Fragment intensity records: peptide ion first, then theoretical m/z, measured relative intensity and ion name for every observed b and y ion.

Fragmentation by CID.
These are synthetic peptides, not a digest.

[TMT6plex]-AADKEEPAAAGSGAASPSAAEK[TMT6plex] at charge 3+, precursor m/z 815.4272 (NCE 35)
376.28;11 <y1>
416.24;5 <y6(2+)>
437.23;2 <b6(2+)>
459.76;3 <y7(2+)>
487.27;2 <b3>
495.28;1 <y8(2+)>
505.32;7 <y2>
521.27;2 <b8(2+)>
530.80;2 <y9(2+)>
556.79;4 <b9(2+)>
559.31;2 <y10(2+)>
576.36;12 <y3>
592.31;9 <b10(2+)>
602.82;5 <y11(2+)>
615.37;3 <b4>
620.82;5 <b11(2+)>
631.33;6 <y12(2+)>
647.39;8 <y4>
664.34;8 <b12(2+)>
666.85;7 <y13(2+)>
692.85;19 <b13(2+)>
702.37;9 <y14(2+)>
728.37;58 <b14(2+)>
734.42;18 <y5>
737.89;21 <y15(2+)>
744.41;12 <b5>
763.89;95 <b15(2+)>
786.41;19 <y16(2+)>
807.40;23 <b16(2+)>
831.48;100 <y6>
850.94;1 <y17(2+)>
855.93;5 <b17(2+)>
873.45;6 <b6>
899.44;4 <b18(2+)>
915.46;2 <y18(2+)>
918.51;50 <y7>
934.96;6 <b19(2+)>
970.50;10 <b7>
989.55;21 <y8>
1035.00;12 <b21(2+)>
1037.02;2 <y20(2+)>
1041.54;4 <b8>
1060.58;6 <y9>
1072.54;2 <y21(2+)>
1112.58;5 <b9>
1117.61;6 <y10>
1183.62;2 <b10>
1240.64;1 <b11>
1261.66;4 <y12>
1327.67;2 <b12>
1526.76;2 <b15>
1613.80;2 <b16>

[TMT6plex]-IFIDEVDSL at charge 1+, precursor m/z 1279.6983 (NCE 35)
490.32;10 <b2>
603.41;11 <b3>
718.43;53 <b4>
847.48;42 <b5>
937.45;2 <y8>
946.54;37 <b6>
1061.57;100 <b7>
1148.60;30 <b8>

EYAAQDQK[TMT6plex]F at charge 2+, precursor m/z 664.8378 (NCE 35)
293.11;4 <b2>
364.15;7 <b3>
383.72;4 <y4(2+)>
435.19;7 <b4>
447.75;11 <y5(2+)>
483.27;38 <y6(2+)>
518.78;43 <y7(2+)>
523.34;34 <y2>
563.25;11 <b5>
582.30;100 <b8(2+)>
600.32;9 <y8(2+)>
651.40;20 <y3>
678.27;5 <b6>
766.43;50 <y4>
806.33;7 <b7>
894.49;29 <y5>
965.53;21 <y6>
1036.56;7 <y7>

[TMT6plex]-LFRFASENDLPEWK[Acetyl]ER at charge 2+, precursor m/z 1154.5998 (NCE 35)
474.27;2 <y3>
490.32;2 <b2>
646.42;3 <b3>
655.34;4 <b9(2+)>
660.35;20 <y4>
711.88;2 <b10(2+)>
758.36;1 <y12(2+)>
789.39;3 <y5>
793.49;2 <b4>
824.93;2 <b12(2+)>
831.89;1 <y13(2+)>
864.53;2 <b5>
886.44;13 <y6>
909.94;2 <y14(2+)>
917.97;2 <b13(2+)>
951.56;2 <b6>
983.48;4 <y15(2+)>
999.53;96 <y7>
1003.02;3 <b14(2+)>
1067.54;9 <b15(2+)>
1080.60;11 <b7>
1114.55;7 <y8>
1194.65;5 <b8>
1228.60;8 <y9>
1309.67;100 <b9>
1357.64;2 <y10>
1422.76;9 <b10>
1444.67;3 <y11>
1515.71;4 <y12>
1648.85;11 <b12>
1662.78;6 <y13>
1834.93;2 <b13>

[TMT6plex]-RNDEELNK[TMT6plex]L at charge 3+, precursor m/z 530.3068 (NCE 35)
193.64;5 <b1(2+)>
250.66;9 <b2(2+)>
308.17;100 <b3(2+)>
358.75;5 <y4(2+)>
372.70;13 <b4(2+)>
386.27;2 <b1>
423.27;14 <y5(2+)>
437.22;39 <b5(2+)>
487.79;3 <y6(2+)>
489.36;13 <y2>
493.76;19 <b6(2+)>
500.31;2 <b2>
550.78;15 <b7(2+)>
602.32;2 <y8(2+)>
603.40;28 <y3>
615.34;6 <b3>
716.49;63 <y4>
729.41;3 <b8(2+)>
744.38;1 <b4>
845.53;7 <y5>
873.43;3 <b5>
974.57;26 <y6>
986.51;2 <b6>

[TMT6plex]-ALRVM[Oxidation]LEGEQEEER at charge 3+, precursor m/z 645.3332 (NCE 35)
304.16;50 <y2>
433.20;17 <y3>
529.82;17 <b7(2+)>
622.85;25 <b9(2+)>
686.88;8 <b10(2+)>
690.31;8 <y5>
751.40;33 <b11(2+)>
816.50;100 <b5>
817.40;8 <y13(2+)>
876.37;25 <y7>
880.44;33 <b13(2+)>

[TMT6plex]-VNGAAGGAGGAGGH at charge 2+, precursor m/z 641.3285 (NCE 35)
213.10;11 <y2>
270.12;20 <y3>
329.24;9 <b1>
341.16;13 <y4>
356.16;1 <y10(2+)>
391.68;1 <y11(2+)>
398.18;12 <y5>
420.19;1 <y12(2+)>
443.28;20 <b2>
455.20;28 <y6>
500.30;5 <b3>
526.24;11 <y7>
571.34;45 <b4>
583.26;16 <y8>
642.38;2 <b5>
699.40;23 <b6>
711.32;10 <y10>
756.42;21 <b7>
782.35;4 <y11>
827.46;37 <b8>
839.38;12 <y12>
884.48;25 <b9>
941.50;26 <b10>
953.42;16 <y13>
1012.54;63 <b11>
1069.56;32 <b12>
1126.58;100 <b13>

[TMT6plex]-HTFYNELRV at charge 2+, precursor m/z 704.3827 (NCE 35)
274.19;3 <y2>
367.23;20 <b1>
387.27;72 <y3>
389.71;2 <b4(2+)>
397.21;3 <y6(2+)>
446.73;12 <b5(2+)>
468.28;12 <b2>
511.25;35 <b6(2+)>
516.31;8 <y4>
567.79;15 <b7(2+)>
615.35;16 <b3>
630.36;7 <y5>
645.84;92 <b8(2+)>
778.41;13 <b4>
793.42;13 <y6>
892.45;14 <b5>
940.49;20 <y7>
1021.49;100 <b6>
1041.54;58 <y8>
1134.58;11 <b7>